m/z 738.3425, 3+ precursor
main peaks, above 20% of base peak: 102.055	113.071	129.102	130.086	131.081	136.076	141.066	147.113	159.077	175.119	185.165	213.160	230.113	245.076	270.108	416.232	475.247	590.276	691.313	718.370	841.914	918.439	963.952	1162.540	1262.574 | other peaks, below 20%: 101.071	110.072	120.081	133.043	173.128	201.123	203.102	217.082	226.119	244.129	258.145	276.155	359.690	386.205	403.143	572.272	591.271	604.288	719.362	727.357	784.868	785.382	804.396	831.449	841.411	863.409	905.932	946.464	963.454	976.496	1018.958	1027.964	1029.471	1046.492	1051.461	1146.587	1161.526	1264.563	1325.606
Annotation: 147.11 = y1; 276.16 = y2; 475.25 = y4; 590.28 = y5; 718.37 = y6; 359.69 = y6(2+); 831.45 = y7; 416.23 = y7(2+); 946.46 = y8; 1162.54 = y10; 1325.61 = y11; 727.36 = y12(2+); 784.87 = y13(2+); 841.41 = y14(2+); 905.93 = y15(2+); 963.45 = y16(2+); 1027.96 = y17(2+); 159.08 = b2; 403.14 = b4; 1051.46 = b9; 129.10 = y1-18; 130.09 = y1-17; 258.15 = y2-18; 386.21 = y3-18; 572.27 = y5-18; 1018.96 = y17-18(2+); 141.07 = b2-18; 270.11 = b3-18; 131.08 = a2; 217.08 = internal-SE; 244.13 = internal-DK; 245.08 = internal-ED; 101.07 = imm. Q; 102.06 = imm. E; 136.08 = imm. Y; 841.91 = y14(2+)+i; 963.95 = y16(2+)+i
Candidate sequences:
1. GTEDELDKYSEDLKDAQEK (99%)
Molecular formula: C92H145N23O40; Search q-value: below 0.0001; Protein: Isoform 2 of Tropomyosin alpha-4 chain (TPM4, P67936-2); Location: 52-70; Species: Homo sapiens; Neutral mass: 2212.006 Da

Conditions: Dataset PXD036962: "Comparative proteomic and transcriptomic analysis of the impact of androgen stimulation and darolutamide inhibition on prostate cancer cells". The material is from Homo sapiens. Sample conditions: strain: VCaP; material: prostate cancer cell line. The protease here was trypsin. Data were collected with HCD fragmentation on Q Exactive Plus.